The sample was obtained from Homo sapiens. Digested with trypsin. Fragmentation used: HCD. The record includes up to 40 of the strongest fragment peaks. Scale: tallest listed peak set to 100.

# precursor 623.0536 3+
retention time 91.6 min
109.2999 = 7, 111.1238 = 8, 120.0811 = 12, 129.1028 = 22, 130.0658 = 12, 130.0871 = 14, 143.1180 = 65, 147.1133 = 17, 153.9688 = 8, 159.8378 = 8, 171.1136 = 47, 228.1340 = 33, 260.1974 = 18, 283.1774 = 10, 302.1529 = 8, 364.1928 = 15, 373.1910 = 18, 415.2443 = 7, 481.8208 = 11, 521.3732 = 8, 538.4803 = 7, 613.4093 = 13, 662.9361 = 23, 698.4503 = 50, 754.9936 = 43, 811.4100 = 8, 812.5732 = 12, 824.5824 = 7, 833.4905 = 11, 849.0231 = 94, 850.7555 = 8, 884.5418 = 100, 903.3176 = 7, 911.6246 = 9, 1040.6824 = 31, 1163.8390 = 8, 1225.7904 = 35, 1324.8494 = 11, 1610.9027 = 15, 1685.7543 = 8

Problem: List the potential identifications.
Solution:
1) VAGMLAVGKEVNLVLLLK: near certain

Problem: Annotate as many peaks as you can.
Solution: 129.10 -> y1-H2O, 130.09 -> y1-NH3, 143.12 -> a2, 147.11 -> y1, 171.11 -> b2, 228.13 -> b3, 260.20 -> y2, 302.15 -> int(GML), 373.19 -> int(AGML), 662.94 -> y12++, 698.45 -> y13++, 754.99 -> y14++, 812.57 -> y7, 849.02 -> y16++, 884.54 -> y17++, 911.62 -> y8, 1040.68 -> y9, 1225.79 -> y11, 1324.85 -> y12